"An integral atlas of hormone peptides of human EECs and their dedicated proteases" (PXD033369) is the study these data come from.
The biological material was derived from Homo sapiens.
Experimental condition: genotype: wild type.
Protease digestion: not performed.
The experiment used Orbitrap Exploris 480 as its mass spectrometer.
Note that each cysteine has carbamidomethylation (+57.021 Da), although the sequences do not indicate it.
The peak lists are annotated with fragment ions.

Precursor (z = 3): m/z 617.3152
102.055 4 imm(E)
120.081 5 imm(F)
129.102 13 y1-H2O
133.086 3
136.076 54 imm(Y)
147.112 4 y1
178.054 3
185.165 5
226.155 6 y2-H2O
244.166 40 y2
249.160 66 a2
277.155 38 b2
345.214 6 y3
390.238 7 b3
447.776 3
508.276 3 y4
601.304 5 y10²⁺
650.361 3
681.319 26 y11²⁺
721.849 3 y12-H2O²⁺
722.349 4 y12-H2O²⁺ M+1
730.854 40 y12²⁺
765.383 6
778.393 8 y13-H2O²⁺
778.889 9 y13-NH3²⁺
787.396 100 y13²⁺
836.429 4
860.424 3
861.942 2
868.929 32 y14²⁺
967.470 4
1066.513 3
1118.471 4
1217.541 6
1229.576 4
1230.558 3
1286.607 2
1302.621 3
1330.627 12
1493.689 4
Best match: LYLVCGERGFFYTPK
Certainty: 0.99
Also possible: none
Mods: only the fixed ones
Molecular formula: C88H128N20O22S
Theoretical neutral mass: 1848.9233 Da
Error: +0.3 ppm
Bond coverage: 9 of 14
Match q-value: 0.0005
Neutral mass: 1848.924 Da